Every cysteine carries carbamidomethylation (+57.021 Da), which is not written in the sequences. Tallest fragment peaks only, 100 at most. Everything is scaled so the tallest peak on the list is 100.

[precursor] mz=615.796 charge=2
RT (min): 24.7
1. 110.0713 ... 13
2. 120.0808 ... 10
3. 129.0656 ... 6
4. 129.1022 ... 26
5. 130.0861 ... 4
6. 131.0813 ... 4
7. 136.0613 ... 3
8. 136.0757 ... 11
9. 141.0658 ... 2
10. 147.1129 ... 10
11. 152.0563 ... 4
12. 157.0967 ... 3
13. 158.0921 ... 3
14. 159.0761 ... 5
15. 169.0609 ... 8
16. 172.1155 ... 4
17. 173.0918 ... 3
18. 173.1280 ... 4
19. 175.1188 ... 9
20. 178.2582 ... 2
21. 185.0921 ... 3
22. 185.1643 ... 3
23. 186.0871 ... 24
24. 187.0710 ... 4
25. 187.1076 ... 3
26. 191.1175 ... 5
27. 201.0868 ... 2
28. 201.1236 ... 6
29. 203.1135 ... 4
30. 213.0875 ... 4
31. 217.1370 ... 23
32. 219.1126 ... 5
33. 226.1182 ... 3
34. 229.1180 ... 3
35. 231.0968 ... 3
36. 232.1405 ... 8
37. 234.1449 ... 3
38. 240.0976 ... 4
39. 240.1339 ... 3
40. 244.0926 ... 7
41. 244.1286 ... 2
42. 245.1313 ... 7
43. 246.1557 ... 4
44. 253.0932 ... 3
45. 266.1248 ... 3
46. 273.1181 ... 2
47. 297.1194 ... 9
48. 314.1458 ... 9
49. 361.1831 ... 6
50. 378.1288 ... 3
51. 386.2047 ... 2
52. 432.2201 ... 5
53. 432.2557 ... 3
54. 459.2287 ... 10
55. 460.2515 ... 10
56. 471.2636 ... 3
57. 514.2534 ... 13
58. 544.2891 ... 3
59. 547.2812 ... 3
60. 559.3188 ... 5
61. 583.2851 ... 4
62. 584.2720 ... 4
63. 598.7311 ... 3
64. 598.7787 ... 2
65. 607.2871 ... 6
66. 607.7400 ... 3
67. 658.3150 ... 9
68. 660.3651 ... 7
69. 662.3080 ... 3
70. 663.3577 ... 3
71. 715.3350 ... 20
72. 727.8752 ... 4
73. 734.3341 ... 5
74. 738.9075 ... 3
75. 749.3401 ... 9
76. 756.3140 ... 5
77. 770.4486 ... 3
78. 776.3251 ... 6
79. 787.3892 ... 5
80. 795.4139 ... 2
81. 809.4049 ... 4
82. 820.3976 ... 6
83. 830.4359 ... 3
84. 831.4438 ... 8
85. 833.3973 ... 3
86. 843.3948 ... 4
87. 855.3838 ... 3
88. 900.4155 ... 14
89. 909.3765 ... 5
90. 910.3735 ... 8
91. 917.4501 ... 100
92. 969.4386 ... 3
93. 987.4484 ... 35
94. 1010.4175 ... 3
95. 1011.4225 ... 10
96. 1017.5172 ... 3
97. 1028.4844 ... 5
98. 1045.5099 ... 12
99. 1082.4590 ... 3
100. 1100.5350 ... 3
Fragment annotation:
* 158.09 = a_2
* 169.06 = b_2-NH3
* 175.12 = y_1
* 186.09 = b_2
* 232.14 = y_2
* 297.12 = b_3-NH3
* 314.15 = b_3
* 361.18 = y_3
* 459.23 = y_8++
* 460.25 = y_4
* 514.25 = y_9-H2O++
* 559.32 = y_5
* 607.29 = precursor-NH3++
* 660.37 = y_6
* 820.40 = y_7
* 900.42 = y_8-NH3
* 917.45 = y_8
* 1028.48 = y_9-NH3
* 1045.51 = y_9
Top candidate: GQQPCTVVEGR [99%]
Modifications: only the fixed ones
Theoretical neutral mass: 1229.5823 Da
Cleavages seen: 9 of 10
Protein match: Scavenger receptor class F member 2 (Scarf2, P59222)
Neutral mass: 1229.577 Da
Order taken from the database: G1-Q2

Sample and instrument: The sample under study is from Mus musculus. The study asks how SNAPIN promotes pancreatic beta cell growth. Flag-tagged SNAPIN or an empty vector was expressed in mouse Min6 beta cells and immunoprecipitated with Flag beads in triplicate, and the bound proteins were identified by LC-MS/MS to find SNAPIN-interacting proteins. The sample: strain: Min6; material: pancreatic beta cell line cells; treatment: anti-Flag pull-down; extract: Flag immunoprecipitation eluate. Digested with trypsin. Instrument: Orbitrap Fusion Lumos, HCD.